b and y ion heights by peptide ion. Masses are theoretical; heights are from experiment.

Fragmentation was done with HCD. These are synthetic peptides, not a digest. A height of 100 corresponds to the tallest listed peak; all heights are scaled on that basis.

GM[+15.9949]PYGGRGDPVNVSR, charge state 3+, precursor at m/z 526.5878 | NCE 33
175.119: 4 "y1"
205.064: 7 "b2"
262.151: 1 "y2"
336.195: 1 "y6^2"
361.219: 1 "y3"
475.262: 4 "y4"
500.270: 1 "y9^2"
528.781: 1 "y10^2"
557.292: 16 "y11^2"
574.331: 1 "y5"
638.823: 19 "y12^2"
671.383: 30 "y6"
687.350: 100 "y13^2"
786.410: 1 "y7"
843.432: 2 "y8"

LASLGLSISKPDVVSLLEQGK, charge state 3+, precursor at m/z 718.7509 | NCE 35
147.113: 57 "y1"
185.128: 100 "b2"
204.134: 31 "y2"
272.160: 64 "b3"
332.193: 31 "y3"
442.266: 8 "b5"
461.235: 28 "y4"
574.320: 30 "y5"
592.830: 10 "y11^2"
687.404: 21 "y6"
700.393: 20 "y13^2"
774.436: 42 "y7"
800.451: 38 "y15^2"
873.504: 18 "y8"
885.504: 45 "y17^2"
1021.081: 13 "y20^2"
1184.652: 63 "y11"

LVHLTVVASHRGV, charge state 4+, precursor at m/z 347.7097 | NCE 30
118.086: 2 "y1"
234.638: 14 "y4^2"
278.154: 23 "y5^2"
313.672: 25 "y6^2"
331.209: 13 "y3"
332.213: 6 "b6^2"
350.219: 38 "b3"
363.206: 18 "y7^2"
392.560: 20 "y11^3"
412.741: 7 "y8^2"
425.582: 5 "y12^3"
463.264: 4 "y9^2"
468.268: 28 "y4"
519.806: 7 "y10^2"
555.300: 71 "y5"
564.350: 5 "b5"
588.336: 2 "y11^2"
626.337: 100 "y6"
725.405: 34 "y7"
824.474: 10 "y8"
925.521: 5 "y9"

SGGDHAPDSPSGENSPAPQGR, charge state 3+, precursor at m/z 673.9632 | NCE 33
145.061: 1 "b2"
175.119: 2 "y1"
202.082: 5 "b3"
229.130: 11 "y4^2"
232.140: 6 "y2"
264.648: 1 "y5^2"
313.174: 17 "y6^2"
356.690: 3 "y7^2"
360.199: 3 "y3"
369.146: 1 "b8^2"
412.662: 2 "b9^2"
454.168: 6 "b5"
457.252: 44 "y4"
461.188: 4 "b10^2"
504.704: 3 "b11^2"
525.205: 32 "b6"
528.289: 12 "y5"
533.215: 4 "b12^2"
597.737: 5 "b13^2"
598.786: 4 "y12^2"
622.258: 1 "b7"
625.342: 100 "y6"
654.758: 3 "b14^2"
698.274: 9 "b15^2"
712.374: 21 "y7"
737.285: 10 "b8"
824.317: 25 "b9"
826.417: 15 "y8"
938.414: 1 "y19^2"
955.459: 2 "y9"
1008.402: 6 "b11"
1012.481: 3 "y10"
1065.423: 6 "b12"
1099.513: 3 "y11"
1194.466: 9 "b13"
1308.509: 3 "b14"
1395.541: 3 "b15"
1563.631: 1 "b17"

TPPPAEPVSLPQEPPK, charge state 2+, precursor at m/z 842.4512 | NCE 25
147.113: 1 "y1"
199.108: 15 "b2"
244.166: 1 "y2"
296.160: 5 "b3"
341.218: 19 "y3"
393.213: 1 "b4"
464.250: 2 "b5"
470.261: 1 "y4"
546.308: 1 "y10^2"
593.293: 8 "b6"
610.830: 1 "y11^2"
694.875: 3 "y13^2"
695.372: 7 "y6"
743.401: 100 "y14^2"
789.414: 1 "b8"
791.927: 27 "y15^2"
808.456: 1 "y7"
876.446: 1 "b9"
895.488: 1 "y8"
989.530: 2 "b10"
994.557: 1 "y9"
1091.609: 12 "y10"
1214.642: 1 "b12"
1220.652: 1 "y11"
1291.689: 1 "y12"
1343.684: 3 "b13"
1388.742: 6 "y13"
1485.795: 15 "y14"

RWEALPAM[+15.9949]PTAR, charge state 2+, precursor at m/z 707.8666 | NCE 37
175.119: 100 "y1"
246.156: 17 "y2"
377.206: 8 "b6^2"
444.257: 26 "y4"
472.230: 18 "b3"
543.267: 8 "b4"
656.352: 42 "b5"
759.382: 10 "y7"
824.441: 27 "b7"
971.477: 11 "b8"

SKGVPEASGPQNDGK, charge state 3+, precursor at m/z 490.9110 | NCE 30
147.113: 64 "y1"
204.134: 30 "y2"
216.134: 23 "b2"
319.161: 16 "y3"
329.661: 100 "y6^2"
335.182: 15 "b7^2"
358.172: 56 "y7^2"
372.224: 51 "b4"
378.698: 10 "b8^2"
401.688: 26 "y8^2"
433.204: 33 "y4"
550.254: 28 "y11^2"
561.263: 29 "y5"
598.320: 67 "b6"
658.315: 97 "y6"
669.357: 42 "b7"
715.337: 70 "y7"
756.389: 12 "b8"
802.369: 63 "y8"
873.406: 21 "y9"

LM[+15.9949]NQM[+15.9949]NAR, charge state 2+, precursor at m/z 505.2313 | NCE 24
175.119: 8 "y1"
246.156: 5 "y2"
261.127: 33 "b2"
360.199: 8 "y3"
375.170: 11 "b3"
375.172: 11 "y6^2"
448.689: 43 "y7^2"
503.228: 4 "b4"
507.234: 13 "y4"
635.293: 8 "y5"
650.264: 2 "b5"
749.336: 100 "y6"
835.344: 2 "b7"
896.371: 7 "y7"

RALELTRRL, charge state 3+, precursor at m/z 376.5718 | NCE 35
222.656: 3 "y3^2"
228.146: 38 "b2"
235.640: 1 "b4^2"
273.180: 43 "y4^2"
288.203: 13 "y2"
329.722: 42 "y5^2"
341.230: 84 "b3"
342.706: 1 "b6^2"
394.243: 23 "y6^2"
420.756: 10 "b7^2"
444.304: 1 "y3"
450.785: 17 "y7^2"
470.272: 100 "b4"
486.303: 42 "y8^2"
498.807: 1 "b8^2"
545.352: 3 "y4"
583.356: 7 "b5"
684.404: 3 "b6"
787.478: 2 "y6"
840.505: 1 "b7"

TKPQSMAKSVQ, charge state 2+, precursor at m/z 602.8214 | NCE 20
147.076: 12 "y1"
230.150: 50 "b2"
246.145: 2 "y2"
333.177: 2 "y3"
455.261: 1 "b4"
461.272: 2 "y4"
488.250: 100 "y9^2"
529.787: 15 "b10^2"
532.309: 3 "y5"
552.298: 2 "y10^2"
663.349: 2 "y6"
673.334: 2 "b6"
744.371: 2 "b7"
750.381: 4 "y7"
872.466: 3 "b8"
878.440: 1 "y8"
959.498: 2 "b9"
975.493: 75 "y9"
1058.566: 11 "b10"

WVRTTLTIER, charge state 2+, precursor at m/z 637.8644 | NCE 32
175.119: 100 "y1"
286.155: 10 "b2"
304.162: 4 "y2"
417.240: 4 "y7^2"
417.246: 4 "y3"
429.745: 4 "b7^2"
442.256: 12 "b3"
495.291: 11 "y8^2"
518.293: 7 "y4"
543.304: 3 "b4"
544.825: 6 "y9^2"
631.377: 9 "y5"
644.352: 4 "b5"
732.425: 11 "y6"
757.436: 7 "b6"
833.473: 33 "y7"
858.483: 21 "b7"
971.567: 16 "b8"
1100.610: 41 "b9"

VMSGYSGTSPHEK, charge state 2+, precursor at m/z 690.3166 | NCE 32
147.113: 4 "y1"
231.116: 28 "b2"
276.155: 4 "y2"
318.148: 8 "b3"
375.170: 2 "b4"
413.214: 9 "y3"
421.704: 2 "y8^2"
503.235: 4 "y9^2"
510.267: 37 "y4"
531.746: 6 "y10^2"
538.233: 2 "b5"
575.262: 16 "y11^2"
597.299: 12 "y5"
640.782: 8 "y12^2"
698.347: 8 "y6"
755.368: 37 "y7"
842.400: 76 "y8"
1005.464: 18 "y9"
1062.485: 28 "y10"
1104.478: 2 "b11"
1149.517: 100 "y11"
1233.521: 1 "b12"
1280.558: 6 "y12"